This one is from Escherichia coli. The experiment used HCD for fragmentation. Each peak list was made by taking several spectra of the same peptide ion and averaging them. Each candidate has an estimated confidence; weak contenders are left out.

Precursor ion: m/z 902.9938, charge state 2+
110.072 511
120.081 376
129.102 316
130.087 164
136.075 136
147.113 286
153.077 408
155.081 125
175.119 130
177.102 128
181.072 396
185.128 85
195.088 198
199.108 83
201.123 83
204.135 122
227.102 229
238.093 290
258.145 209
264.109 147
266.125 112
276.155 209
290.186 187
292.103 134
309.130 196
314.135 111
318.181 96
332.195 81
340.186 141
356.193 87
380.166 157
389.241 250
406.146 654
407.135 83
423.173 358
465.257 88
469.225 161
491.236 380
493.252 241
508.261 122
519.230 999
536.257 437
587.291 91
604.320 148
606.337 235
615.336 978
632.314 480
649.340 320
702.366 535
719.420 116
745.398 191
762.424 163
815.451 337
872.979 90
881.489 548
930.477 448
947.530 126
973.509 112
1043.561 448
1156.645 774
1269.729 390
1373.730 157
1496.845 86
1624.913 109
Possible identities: {"[+43.0058]-HGANLILLDISPEIEK": "99%"}
Modifications: carbamylation on the N-terminus; Formula: C80H133N21O26; Theoretical neutral mass: 1803.9731 Da; Explained intensity: 73%; Species: Escherichia coli
Matched peaks:
110.072,immonium H
129.102,y1-H2O+
130.087,y1-NH3+
147.113,y1+
153.077,a1+
181.072,b1+
199.108,internal PE-CO
201.123,internal IS
227.102,internal PE
238.093,b2+
258.145,y2-H2O+
276.155,y2+
309.130,b3+
314.135,internal SPE
340.186,internal PEI
356.193,internal GANL
389.241,y3+
406.146,b4-NH3+
423.173,b4+
469.225,internal PEIE
508.261,a5+
519.230,b5-NH3+
536.257,b5+
615.336,y5+
632.314,b6-NH3+
649.340,b6+
702.366,y6+
745.398,b7-NH3+
762.424,b7+
815.451,y7+
930.477,y8+
973.509,b9-NH3+
1043.561,y9+
1156.645,y10+
1269.729,y11+
1496.845,y13+
1624.913,y15+